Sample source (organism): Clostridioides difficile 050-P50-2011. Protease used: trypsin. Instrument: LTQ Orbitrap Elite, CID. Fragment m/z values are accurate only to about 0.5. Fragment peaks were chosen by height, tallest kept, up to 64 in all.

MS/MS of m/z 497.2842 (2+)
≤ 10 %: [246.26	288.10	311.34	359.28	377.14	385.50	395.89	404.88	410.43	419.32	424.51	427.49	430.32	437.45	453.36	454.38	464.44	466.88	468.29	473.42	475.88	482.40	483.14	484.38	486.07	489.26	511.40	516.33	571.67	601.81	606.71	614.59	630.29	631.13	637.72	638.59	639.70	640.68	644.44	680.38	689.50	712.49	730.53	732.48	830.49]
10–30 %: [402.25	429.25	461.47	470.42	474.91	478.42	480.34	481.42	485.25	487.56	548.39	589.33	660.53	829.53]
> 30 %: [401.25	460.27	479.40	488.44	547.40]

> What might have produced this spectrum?
- EGFISTIVK (prob. 99%)

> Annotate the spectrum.
246.26 -> y2, 359.28 -> y3, 429.25 -> b4-H2O, 430.32 -> b4-H2O M+1, 460.27 -> y4, 488.44 -> parent-H2O++, 516.33 -> b5-H2O, 547.40 -> y5, 548.39 -> y5 M+1, 660.53 -> y6, 730.53 -> b7-H2O, 829.53 -> b8-H2O, 830.49 -> b8-H2O M+1

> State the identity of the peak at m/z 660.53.
That peak, m/z 660.53, is y6: the last 6 residues (ISTIVK), charge 1+.

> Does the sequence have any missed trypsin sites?
Zero missed sites.

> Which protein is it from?
Probable lipid II flippase MurJ (murJ_2, A0AB74R5B1), residues 298 to 306; number of other genes with the same peptide: 3.

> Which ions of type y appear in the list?
y2, y3, y4, y5 and y6.